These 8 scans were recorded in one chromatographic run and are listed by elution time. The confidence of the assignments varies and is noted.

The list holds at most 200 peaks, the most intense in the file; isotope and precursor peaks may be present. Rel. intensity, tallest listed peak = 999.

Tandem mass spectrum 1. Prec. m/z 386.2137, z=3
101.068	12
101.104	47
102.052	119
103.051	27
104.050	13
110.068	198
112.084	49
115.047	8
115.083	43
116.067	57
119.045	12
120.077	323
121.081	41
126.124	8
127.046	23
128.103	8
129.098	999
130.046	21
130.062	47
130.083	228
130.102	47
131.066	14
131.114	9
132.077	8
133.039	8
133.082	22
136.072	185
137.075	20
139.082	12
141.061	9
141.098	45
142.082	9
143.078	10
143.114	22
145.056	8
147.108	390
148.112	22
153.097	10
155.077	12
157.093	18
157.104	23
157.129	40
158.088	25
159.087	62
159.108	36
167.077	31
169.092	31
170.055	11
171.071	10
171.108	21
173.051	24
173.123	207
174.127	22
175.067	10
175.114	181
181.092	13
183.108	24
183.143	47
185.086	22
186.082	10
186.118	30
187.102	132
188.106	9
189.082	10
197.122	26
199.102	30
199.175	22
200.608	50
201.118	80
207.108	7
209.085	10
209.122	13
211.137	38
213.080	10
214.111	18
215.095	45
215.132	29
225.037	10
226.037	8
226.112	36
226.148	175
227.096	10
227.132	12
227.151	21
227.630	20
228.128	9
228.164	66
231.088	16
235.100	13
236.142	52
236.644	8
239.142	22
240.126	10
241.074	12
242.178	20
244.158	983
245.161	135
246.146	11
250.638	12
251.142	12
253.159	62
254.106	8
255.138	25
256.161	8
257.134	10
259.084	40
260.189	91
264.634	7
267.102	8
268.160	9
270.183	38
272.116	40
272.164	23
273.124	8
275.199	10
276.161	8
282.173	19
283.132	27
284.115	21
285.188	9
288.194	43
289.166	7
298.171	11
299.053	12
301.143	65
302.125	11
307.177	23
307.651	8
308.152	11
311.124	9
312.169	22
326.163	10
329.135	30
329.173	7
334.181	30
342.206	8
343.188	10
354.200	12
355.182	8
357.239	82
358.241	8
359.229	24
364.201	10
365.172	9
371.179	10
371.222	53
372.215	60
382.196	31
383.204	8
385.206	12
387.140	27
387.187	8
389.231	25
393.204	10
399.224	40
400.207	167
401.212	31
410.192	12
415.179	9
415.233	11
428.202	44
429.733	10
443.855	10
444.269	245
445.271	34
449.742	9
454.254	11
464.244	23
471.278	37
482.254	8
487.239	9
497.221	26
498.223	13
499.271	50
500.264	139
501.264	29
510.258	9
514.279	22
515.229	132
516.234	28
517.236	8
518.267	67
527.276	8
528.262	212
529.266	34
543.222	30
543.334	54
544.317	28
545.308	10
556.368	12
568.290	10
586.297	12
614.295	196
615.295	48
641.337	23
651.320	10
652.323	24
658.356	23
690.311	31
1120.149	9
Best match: RWGVPAVESR (prob. 0.60)
Identified fragments: 200.608 [b_3^2], 326.163 [b_2-NH3], 334.181 [b_6^2], 343.188 [b_2], 372.215 [a_3], 382.196 [b_3-H2O], 400.207 [b_3], 401.212 [b_3 13C], 471.278 [a_4], 482.254 [b_4-NH3], 499.271 [b_4], 641.337 [y_6-NH3], 658.356 [y_6]

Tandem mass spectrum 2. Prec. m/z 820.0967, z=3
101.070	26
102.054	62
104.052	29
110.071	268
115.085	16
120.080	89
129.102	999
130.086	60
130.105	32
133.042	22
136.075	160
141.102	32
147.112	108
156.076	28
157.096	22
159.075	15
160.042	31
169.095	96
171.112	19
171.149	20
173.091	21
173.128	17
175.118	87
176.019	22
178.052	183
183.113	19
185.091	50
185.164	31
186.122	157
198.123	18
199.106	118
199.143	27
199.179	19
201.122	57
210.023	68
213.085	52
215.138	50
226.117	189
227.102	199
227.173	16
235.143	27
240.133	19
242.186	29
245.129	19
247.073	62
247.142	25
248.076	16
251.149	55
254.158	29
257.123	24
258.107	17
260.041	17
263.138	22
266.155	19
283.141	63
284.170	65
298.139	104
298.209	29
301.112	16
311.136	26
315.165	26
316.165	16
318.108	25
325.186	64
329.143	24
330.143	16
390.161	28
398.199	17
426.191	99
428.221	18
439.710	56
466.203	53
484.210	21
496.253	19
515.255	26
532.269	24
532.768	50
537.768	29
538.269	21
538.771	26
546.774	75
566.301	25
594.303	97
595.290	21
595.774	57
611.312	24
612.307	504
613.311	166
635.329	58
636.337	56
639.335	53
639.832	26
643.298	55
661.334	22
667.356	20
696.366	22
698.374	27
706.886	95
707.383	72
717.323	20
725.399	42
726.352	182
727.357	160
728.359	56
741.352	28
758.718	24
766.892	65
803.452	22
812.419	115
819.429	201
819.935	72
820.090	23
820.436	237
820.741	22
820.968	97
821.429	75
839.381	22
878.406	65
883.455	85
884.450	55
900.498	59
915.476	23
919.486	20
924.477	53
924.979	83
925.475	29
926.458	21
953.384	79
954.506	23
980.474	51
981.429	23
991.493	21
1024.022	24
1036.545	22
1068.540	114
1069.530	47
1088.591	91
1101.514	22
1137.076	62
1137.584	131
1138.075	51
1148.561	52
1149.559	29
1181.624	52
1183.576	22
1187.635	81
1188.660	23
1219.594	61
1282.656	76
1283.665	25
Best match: GKPEAQPFAHLTINAASIPSGSHK (prob. 0.99)
Precursor error: -3.3 ppm; From protein: Tumor necrosis factor ligand superfamily member 11 (Tnfsf11, O35235); Location: 157-180
Identified fragments: 101.070 [imm(Q)], 102.054 [imm(E)], 110.071 [imm(H)], 120.080 [imm(F)], 129.102 [y_1-H2O], 130.086 [y_1-NH3], 130.105 [y_1-H2O 13C], 147.112 [y_1], 169.095 [b_2-NH3], 186.122 [b_2], 257.123 [internal NAA], 284.170 [y_2], 298.139 [y_6-NH3^2], 311.136 [internal EAQ-H2O], 316.165 [internal PFA], 329.143 [internal EAQ], 398.199 [y_8-NH3^2], 428.221 [y_4], 466.203 [internal PSGSH], 515.255 [y_5], 532.269 [b_10^2], 566.301 [internal PFAHL], 594.303 [y_6-H2O], 595.290 [y_6-NH3], 611.312 [b_6], 612.307 [y_6], 613.311 [y_6 13C], 639.335 [b_12^2], 639.832 [b_12^2 13C], 667.356 [internal PFAHLT], 698.374 [y_14^2], 725.399 [y_7], 812.419 [y_8], 820.090 [prec^3], 883.455 [y_9], 915.476 [b_18-NH3^2], 924.477 [y_18^2], 924.979 [y_18^2 13C], 925.475 [y_18^2 13C2], 926.458 [b_9], 954.506 [y_10], 1024.022 [y_20^2], 1068.540 [y_11], 1137.076 [y_22^2], 1137.584 [y_22^2 13C], 1181.624 [y_12], 1282.656 [y_13], 1283.665 [y_13 13C]

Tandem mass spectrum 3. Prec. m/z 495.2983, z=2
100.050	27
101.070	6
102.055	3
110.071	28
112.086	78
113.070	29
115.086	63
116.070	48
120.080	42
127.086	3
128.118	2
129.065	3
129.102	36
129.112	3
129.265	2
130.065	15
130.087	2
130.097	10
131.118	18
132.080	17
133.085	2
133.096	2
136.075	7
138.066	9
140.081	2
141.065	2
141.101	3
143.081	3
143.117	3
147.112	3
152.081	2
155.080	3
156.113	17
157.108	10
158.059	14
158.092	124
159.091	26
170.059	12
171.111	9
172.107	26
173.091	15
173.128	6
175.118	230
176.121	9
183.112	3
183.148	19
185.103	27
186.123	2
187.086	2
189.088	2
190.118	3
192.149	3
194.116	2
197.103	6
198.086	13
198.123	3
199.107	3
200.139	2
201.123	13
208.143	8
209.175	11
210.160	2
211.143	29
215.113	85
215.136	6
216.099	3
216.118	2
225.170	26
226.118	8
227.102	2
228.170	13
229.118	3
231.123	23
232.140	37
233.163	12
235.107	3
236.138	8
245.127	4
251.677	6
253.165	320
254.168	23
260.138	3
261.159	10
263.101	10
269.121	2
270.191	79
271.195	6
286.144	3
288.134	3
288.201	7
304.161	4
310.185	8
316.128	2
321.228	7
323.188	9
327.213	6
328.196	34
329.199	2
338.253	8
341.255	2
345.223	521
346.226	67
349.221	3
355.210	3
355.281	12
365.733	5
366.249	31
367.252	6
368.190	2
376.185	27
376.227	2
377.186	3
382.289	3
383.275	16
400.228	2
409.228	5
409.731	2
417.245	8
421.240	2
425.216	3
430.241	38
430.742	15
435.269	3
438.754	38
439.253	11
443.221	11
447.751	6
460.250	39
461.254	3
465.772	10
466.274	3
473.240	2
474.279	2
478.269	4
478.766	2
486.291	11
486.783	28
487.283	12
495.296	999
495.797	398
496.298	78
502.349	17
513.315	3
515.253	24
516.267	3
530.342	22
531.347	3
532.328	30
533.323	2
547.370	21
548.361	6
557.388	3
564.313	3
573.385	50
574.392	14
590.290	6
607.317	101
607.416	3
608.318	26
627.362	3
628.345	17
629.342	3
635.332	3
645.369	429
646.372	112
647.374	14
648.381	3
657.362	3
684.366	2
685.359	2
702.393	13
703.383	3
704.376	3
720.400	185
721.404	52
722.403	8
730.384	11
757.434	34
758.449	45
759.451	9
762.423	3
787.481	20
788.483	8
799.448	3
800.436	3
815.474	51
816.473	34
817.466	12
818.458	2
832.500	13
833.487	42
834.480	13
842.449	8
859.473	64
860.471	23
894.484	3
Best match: IRIFDLGR (prob. 0.99)
Precursor error: +0.3 ppm
Identified fragments: 112.086 [imm(R-NH3)], 120.080 [imm(F)], 129.112 [imm(R)], 143.117 [internal LG-CO], 157.108 [y_1-H2O], 158.092 [y_1-NH3], 171.111 [internal LG], 175.118 [y_1], 176.121 [y_1 13C], 201.123 [internal DL-CO], 215.113 [y_2-NH3], 216.118 [y_2-NH3 13C], 229.118 [internal DL], 232.140 [y_2], 233.163 [internal IF-CO], 235.107 [internal FD-CO], 253.165 [b_2-NH3], 254.168 [b_2-NH3 13C], 261.159 [internal IF], 263.101 [internal FD], 270.191 [b_2], 271.195 [b_2 13C], 304.161 [y_5^2], 323.188 [b_5^2], 327.213 [y_3-H2O], 328.196 [y_3-NH3], 329.199 [y_3-NH3 13C], 345.223 [y_3], 346.226 [y_3 13C], 355.281 [a_3], 366.249 [b_3-NH3], 367.252 [b_3-NH3 13C], 376.185 [internal IFD], 377.186 [internal IFD 13C], 383.275 [b_3], 430.241 [y_7-NH3^2], 430.742 [y_7-NH3^2 13C], 438.754 [y_7^2], 439.253 [y_7^2 13C], 443.221 [y_4-NH3], 460.250 [y_4], 461.254 [y_4 13C], 486.291 [prec-H2O^2], 486.783 [prec-NH3^2], 487.283 [prec-NH3^2 13C], 495.296 [prec^2], 495.797 [prec^2 13C], 496.298 [prec^2 13C2], 502.349 [a_4], 513.315 [b_4-NH3], 530.342 [b_4], 531.347 [b_4 13C], 590.290 [y_5-NH3], 607.317 [y_5], 608.318 [y_5 13C], 627.362 [b_5-H2O], 628.345 [b_5-NH3], 629.342 [b_5-NH3 13C], 645.369 [b_5], 646.372 [b_5 13C], 647.374 [b_5 13C2], 648.381 [b_5 13C3], 702.393 [y_6-H2O], 720.400 [y_6], 721.404 [y_6 13C], 722.403 [y_6 13C2], 758.449 [b_6], 759.451 [b_6 13C], 787.481 [a_7], 788.483 [a_7 13C], 815.474 [b_7], 816.473 [b_7 13C], 859.473 [y_7-NH3], 860.471 [y_7-NH3 13C]

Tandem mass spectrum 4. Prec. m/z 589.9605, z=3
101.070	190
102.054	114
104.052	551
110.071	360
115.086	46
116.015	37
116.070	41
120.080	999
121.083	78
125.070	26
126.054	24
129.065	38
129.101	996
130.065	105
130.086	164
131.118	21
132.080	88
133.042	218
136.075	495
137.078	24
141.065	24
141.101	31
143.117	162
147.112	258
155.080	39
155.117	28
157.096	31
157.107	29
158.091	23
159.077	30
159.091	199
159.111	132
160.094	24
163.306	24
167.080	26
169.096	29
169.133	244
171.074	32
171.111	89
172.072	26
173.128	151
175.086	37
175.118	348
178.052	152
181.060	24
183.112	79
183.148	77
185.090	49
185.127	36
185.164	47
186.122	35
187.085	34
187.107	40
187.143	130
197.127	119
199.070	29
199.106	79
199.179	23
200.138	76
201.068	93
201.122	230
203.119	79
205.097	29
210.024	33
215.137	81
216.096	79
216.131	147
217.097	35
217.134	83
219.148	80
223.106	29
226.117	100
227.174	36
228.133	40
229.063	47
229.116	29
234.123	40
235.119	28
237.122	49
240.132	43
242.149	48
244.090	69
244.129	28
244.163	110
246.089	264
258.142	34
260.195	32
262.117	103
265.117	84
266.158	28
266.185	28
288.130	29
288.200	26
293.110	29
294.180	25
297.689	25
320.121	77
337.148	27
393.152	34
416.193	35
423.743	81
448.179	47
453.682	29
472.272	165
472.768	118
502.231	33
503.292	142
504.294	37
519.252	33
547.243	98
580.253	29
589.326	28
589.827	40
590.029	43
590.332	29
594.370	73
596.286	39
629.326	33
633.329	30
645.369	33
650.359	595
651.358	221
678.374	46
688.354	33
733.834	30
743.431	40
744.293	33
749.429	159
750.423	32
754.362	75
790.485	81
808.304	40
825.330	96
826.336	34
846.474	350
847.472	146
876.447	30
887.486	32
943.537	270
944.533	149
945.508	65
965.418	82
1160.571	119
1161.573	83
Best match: MNFSKGC[Carbamidomethyl]PPVFNTLR (prob. 0.99)
Precursor error: +0.0 ppm; From protein: N-alpha-acetyltransferase 15, NatA auxiliary subunit (Naa15, Q80UM3); Location: 316-330
Identified fragments: 104.052 [imm(M)], 120.080 [imm(F)], 121.083 [imm(F) 13C], 133.042 [imm(C(cam))], 157.107 [y_1-H2O], 158.091 [y_1-NH3], 175.118 [y_1], 186.122 [y_3-H2O^2], 229.063 [b_2-NH3], 246.089 [b_2], 288.200 [y_2], 294.180 [internal PPV], 393.152 [b_3], 423.743 [y_7^2], 472.272 [y_8^2], 503.292 [y_4], 504.294 [y_4 13C], 633.329 [y_5-NH3], 650.359 [y_5], 651.358 [y_5 13C], 688.354 [y_12^2], 749.429 [y_6], 808.304 [b_7-NH3], 825.330 [b_7], 826.336 [b_7 13C], 846.474 [y_7], 847.472 [y_7 13C], 943.537 [y_8], 944.533 [y_8 13C], 1160.571 [y_10], 1161.573 [y_10 13C]

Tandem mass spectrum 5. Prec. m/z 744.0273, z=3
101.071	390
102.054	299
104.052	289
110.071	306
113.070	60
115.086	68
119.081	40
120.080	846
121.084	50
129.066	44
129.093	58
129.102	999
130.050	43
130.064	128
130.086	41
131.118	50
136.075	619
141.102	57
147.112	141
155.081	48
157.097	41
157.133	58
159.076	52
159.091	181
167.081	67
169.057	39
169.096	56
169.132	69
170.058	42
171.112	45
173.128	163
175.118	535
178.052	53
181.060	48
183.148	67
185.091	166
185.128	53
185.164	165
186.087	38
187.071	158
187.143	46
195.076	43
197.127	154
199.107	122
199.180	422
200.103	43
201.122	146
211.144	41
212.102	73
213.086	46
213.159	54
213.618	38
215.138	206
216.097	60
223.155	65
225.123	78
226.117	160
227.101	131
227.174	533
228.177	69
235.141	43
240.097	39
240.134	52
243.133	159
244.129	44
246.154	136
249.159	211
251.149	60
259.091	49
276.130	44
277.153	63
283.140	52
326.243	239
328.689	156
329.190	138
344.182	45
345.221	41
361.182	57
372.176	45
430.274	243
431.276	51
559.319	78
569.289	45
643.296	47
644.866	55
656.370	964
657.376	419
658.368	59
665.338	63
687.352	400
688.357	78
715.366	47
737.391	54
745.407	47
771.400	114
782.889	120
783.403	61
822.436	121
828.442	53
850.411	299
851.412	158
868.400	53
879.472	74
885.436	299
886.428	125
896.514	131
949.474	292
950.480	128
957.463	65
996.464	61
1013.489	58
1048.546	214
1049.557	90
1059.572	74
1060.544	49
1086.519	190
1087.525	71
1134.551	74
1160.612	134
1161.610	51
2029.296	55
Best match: DKTLQELEEMQNDPEAIAR (prob. 0.98)
Precursor error: +0.8 ppm; From protein: Vacuolar protein sorting-associated protein 37C (Vps37c, Q8R105); Location: 6-24
Identified fragments: 101.071 [imm(Q)], 102.054 [imm(E)], 104.052 [imm(M)], 175.118 [y_1], 226.117 [b_2-H2O], 227.101 [b_2-NH3], 244.129 [b_2], 246.154 [y_2], 328.689 [y_6^2], 372.176 [internal ELE], 430.274 [y_4], 431.276 [y_4 13C], 559.319 [y_5], 569.289 [b_5-NH3], 656.370 [y_6], 657.376 [y_6 13C], 715.366 [b_6], 771.400 [y_7], 828.442 [b_7], 868.400 [y_8-NH3], 885.436 [y_8], 996.464 [y_9-NH3], 1013.489 [y_9], 1086.519 [b_9], 1087.525 [b_9 13C]

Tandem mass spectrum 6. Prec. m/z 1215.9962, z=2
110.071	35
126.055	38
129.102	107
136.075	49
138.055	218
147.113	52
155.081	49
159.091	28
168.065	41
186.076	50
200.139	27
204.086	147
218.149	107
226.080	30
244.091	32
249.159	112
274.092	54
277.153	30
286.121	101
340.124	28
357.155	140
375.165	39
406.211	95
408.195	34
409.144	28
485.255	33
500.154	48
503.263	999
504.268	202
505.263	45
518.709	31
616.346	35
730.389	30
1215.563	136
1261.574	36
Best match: ENNC[Carbamidomethyl]C[Carbamidomethyl]GASNYTDWENIPGMAK (prob. 0.90)
Precursor error: +4.3 ppm; From protein: CD63 antigen (Cd63, P41731); Location: 142-162
Identified fragments: 129.102 [y_1-H2O], 136.075 [imm(Y)], 147.113 [y_1], 155.081 [internal PG], 159.091 [imm(W)], 200.139 [y_2-H2O], 218.149 [y_2], 226.080 [b_2-H2O], 244.091 [b_2], 286.121 [internal PGM], 340.124 [b_3-H2O], 357.155 [internal PGMA], 406.211 [y_4], 500.154 [b_4-H2O], 503.263 [y_5], 504.268 [y_5 13C], 616.346 [y_6], 730.389 [y_7], 1261.574 [y_11]

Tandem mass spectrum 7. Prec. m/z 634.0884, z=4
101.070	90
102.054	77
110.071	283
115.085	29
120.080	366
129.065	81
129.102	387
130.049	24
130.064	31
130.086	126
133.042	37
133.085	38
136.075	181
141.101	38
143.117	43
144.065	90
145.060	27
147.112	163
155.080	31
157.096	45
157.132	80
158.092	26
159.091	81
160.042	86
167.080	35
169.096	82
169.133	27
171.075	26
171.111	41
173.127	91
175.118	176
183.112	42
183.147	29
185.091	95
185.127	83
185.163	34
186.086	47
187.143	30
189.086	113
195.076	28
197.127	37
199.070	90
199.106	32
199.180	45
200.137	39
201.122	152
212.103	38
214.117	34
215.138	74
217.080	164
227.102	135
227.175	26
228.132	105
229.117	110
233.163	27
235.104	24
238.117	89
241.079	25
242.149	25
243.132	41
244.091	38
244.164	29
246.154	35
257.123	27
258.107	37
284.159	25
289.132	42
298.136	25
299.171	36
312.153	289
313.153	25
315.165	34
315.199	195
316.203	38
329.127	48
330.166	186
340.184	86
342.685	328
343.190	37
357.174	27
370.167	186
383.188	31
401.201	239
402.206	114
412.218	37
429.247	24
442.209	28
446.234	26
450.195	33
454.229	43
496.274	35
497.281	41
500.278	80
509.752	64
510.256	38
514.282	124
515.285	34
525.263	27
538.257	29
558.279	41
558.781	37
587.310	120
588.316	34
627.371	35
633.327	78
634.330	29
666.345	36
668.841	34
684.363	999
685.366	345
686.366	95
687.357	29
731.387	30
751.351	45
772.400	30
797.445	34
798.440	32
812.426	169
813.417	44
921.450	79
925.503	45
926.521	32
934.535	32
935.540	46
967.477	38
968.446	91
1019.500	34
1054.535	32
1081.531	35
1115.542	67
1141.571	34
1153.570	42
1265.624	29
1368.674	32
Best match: DTIALLC[Carbamidomethyl]KPEPELNAAIPSANPAK (prob. 0.99)
Precursor error: -0.5 ppm; From protein: Programmed cell death 6-interacting protein (Pdcd6ip, Q9WU78); Location: 518-541
Identified fragments: 102.054 [imm(E)], 129.102 [y_1-H2O], 130.086 [y_1-NH3], 133.042 [imm(C(cam))], 141.101 [internal PA-CO], 147.112 [y_1], 157.096 [internal PS-CO], 157.132 [internal IA-CO], 158.092 [internal NA-CO], 167.080 [internal PS-H2O], 169.096 [internal PA], 185.091 [internal PS], 185.127 [internal IA], 186.086 [internal NA], 187.143 [internal TI-CO], 189.086 [a_2], 197.127 [internal TI-H2O], 199.070 [b_2-H2O], 199.106 [internal PE-CO], 199.180 [internal LL-CO], 200.137 [y_2-H2O], 201.122 [y_2-NH3], 212.103 [internal NP], 215.138 [internal TI], 217.080 [b_2], 227.102 [internal PE], 227.175 [internal LL], 228.132 [internal LN], 243.132 [internal EL], 257.123 [internal NAA], 289.132 [internal C[Carbamidomethyl]K], 299.171 [internal LNA], 312.153 [b_3-H2O], 313.153 [b_3-H2O 13C], 315.199 [y_3], 316.203 [y_3 13C], 330.166 [b_3], 340.184 [internal PEL], 342.685 [y_7^2], 343.190 [y_7^2 13C], 357.174 [internal ELN], 370.167 [internal PSAN], 383.188 [b_4-H2O], 401.201 [b_4], 402.206 [b_4 13C], 412.218 [y_4-NH3], 429.247 [y_4], 454.229 [internal PELN], 496.274 [b_5-H2O], 500.278 [y_5], 514.282 [b_5], 515.285 [b_5 13C], 525.263 [internal PELNA], 538.257 [internal PSANPA], 587.310 [y_6], 588.316 [y_6 13C], 627.371 [b_6], 666.345 [y_7-H2O], 684.363 [y_7], 685.366 [y_7 13C], 686.366 [y_7 13C2], 797.445 [y_8], 1141.571 [b_10]

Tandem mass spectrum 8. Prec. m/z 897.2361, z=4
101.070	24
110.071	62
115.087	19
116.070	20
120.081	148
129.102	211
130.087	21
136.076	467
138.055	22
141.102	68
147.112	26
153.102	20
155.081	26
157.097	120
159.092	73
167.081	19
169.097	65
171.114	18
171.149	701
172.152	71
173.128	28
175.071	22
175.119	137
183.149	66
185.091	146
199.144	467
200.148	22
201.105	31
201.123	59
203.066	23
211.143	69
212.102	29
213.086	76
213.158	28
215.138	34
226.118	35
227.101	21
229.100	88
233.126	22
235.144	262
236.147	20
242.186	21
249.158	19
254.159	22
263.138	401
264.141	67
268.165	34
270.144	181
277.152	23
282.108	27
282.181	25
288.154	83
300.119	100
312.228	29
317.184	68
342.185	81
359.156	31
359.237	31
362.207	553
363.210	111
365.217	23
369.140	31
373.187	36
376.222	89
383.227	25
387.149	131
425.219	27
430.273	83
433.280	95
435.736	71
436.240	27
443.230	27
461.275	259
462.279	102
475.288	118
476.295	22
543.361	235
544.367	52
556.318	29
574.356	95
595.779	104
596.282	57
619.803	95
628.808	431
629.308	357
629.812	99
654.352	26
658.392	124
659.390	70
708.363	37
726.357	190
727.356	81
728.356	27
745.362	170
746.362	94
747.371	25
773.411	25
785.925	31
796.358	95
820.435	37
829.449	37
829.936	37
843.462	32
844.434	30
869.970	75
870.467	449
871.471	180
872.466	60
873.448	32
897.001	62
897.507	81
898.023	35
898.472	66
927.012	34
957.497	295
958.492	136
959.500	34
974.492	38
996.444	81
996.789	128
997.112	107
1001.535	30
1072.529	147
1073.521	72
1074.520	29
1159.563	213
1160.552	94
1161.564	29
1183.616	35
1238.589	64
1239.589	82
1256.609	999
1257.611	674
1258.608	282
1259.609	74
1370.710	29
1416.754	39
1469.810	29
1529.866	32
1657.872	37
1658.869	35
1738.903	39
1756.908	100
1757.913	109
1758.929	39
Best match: VVYVLPMLTIKEDKGTGVVTSVPSDSPDDLAALR (prob. 0.90)
Precursor error: +3.9 ppm; From protein: Leucine--tRNA ligase, cytoplasmic (Lars1, Q8BMJ2); Location: 373-406
Identified fragments: 129.102 [internal GV-CO], 136.076 [imm(Y)], 157.097 [internal GV], 167.081 [internal PS-H2O], 171.149 [a_2], 172.152 [a_2 13C], 173.128 [internal VT-CO], 175.071 [internal SD-CO], 175.119 [y_1], 183.149 [internal LP-CO], 185.091 [internal PS], 199.144 [b_2], 200.148 [b_2 13C], 201.105 [internal PM-CO], 201.123 [internal VT], 203.066 [internal SD], 211.143 [internal LP], 213.086 [internal PD], 213.158 [internal VL], 215.138 [internal LT], 229.100 [internal PM], 235.144 [internal VY-CO], 236.147 [internal VY-CO 13C], 242.186 [internal IK], 263.138 [internal VY], 264.141 [internal VY 13C], 270.144 [internal VTS-H2O], 282.108 [internal PSD-H2O], 288.154 [internal VTS], 300.119 [internal PSD], 342.185 [internal LPM], 359.237 [y_3], 362.207 [b_3], 363.210 [b_3 13C], 376.222 [internal YVL], 387.149 [internal PSDS], 430.273 [y_4], 433.280 [a_4], 435.736 [y_8^2], 436.240 [y_8^2 13C], 443.230 [internal PMLT], 461.275 [b_4], 462.279 [b_4 13C], 475.288 [internal VYVL], 476.295 [internal VYVL 13C], 543.361 [y_5], 544.367 [y_5 13C], 556.318 [internal PMLTI], 574.356 [b_5], 619.803 [y_12-H2O^2], 628.808 [y_12^2], 629.308 [y_12^2 13C], 629.812 [y_12^2 13C2], 658.392 [y_6], 659.390 [y_6 13C], 773.411 [y_7], 870.467 [y_8], 871.471 [y_8 13C], 872.466 [y_33^4], 957.497 [y_9], 958.492 [y_9 13C], 959.500 [y_9 13C2], 1072.529 [y_10], 1159.563 [y_11], 1238.589 [y_12-H2O], 1239.589 [y_12-NH3], 1256.609 [y_12], 1257.611 [y_12 13C], 1258.608 [y_12 13C2], 1259.609 [y_12 13C3]

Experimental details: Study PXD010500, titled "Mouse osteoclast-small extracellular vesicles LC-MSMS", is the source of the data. Organism(s): Mus musculus. Proteomic profiling of small extracellular vesicles secreted by maturing osteoclasts differentiated from the mouse RAW264.7 cell line with RANKL and M-CSF. A single run of the vesicle fraction was analyzed to catalogue vesicle proteins. Recorded for this sample: strain: RAW264.7; material: small extracellular vesicles from maturing osteoclasts; treatment: RANKL 100 ng/mL and M-CSF 10 ng/mL; medium: alpha-MEM with 10% FBS; extract: 100,000 g pellet, tryptic digest. Protein digestion was performed with trypsin. The mass spectrometer was Q Exactive.